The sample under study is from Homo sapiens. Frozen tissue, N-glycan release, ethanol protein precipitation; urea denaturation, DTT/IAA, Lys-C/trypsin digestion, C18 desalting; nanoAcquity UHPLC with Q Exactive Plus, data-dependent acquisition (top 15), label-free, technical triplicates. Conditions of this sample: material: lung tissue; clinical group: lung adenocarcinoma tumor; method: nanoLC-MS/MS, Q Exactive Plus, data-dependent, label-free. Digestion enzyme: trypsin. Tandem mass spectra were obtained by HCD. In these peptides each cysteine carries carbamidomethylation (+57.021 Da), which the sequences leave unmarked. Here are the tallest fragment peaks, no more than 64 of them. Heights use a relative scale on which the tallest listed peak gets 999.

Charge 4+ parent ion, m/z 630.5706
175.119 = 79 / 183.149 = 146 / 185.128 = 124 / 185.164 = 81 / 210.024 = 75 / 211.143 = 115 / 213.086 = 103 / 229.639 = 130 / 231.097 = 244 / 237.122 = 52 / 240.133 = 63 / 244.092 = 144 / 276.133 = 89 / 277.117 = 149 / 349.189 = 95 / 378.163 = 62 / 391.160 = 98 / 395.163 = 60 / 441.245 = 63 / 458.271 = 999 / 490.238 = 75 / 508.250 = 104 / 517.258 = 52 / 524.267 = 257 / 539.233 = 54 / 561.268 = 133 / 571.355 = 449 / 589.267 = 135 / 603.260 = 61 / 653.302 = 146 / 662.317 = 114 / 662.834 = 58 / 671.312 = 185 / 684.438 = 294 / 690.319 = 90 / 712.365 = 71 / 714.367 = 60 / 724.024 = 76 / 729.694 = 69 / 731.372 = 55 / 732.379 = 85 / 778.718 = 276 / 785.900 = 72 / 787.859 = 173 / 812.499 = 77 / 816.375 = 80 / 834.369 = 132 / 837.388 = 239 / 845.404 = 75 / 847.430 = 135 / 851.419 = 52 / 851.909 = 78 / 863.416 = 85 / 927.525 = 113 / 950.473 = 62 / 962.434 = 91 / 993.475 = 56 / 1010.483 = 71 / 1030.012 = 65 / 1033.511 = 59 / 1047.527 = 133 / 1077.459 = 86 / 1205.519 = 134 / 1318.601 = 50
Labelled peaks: 349.189 [y3 +AMK], 561.268 [y5 +PD], 662.317 [y6 +T], 847.430 [y8 +GK], 1033.511 [y9 +W], 517.258 [y9^2], 787.859 [y14^2], 851.909 [y15^2 +K], 1030.012 [y18^2 +DIK], 729.694 [y19^3 +Q], 778.718 [y20^3 +F], 185.128 [b2 +AL], 724.024 [b19^3], 508.250 [y9-H2O^2], 927.525 [b8-NH3], 391.160 [internal FQD]
Assignment: ALFQDIKKPAEDEWGKTPDAMK via the M+1 peak
Certainty: 90%
PTMs: none | Theoretical neutral mass: 2517.2574 Da | Matched intensity: 22% | Precursor neutral mass: 2518.253 Da (M+1 peak) | Residues whose order the peaks leave open: A1-L2, D5-K7, P9-E13, G15-K16, P18-D19, A20-K22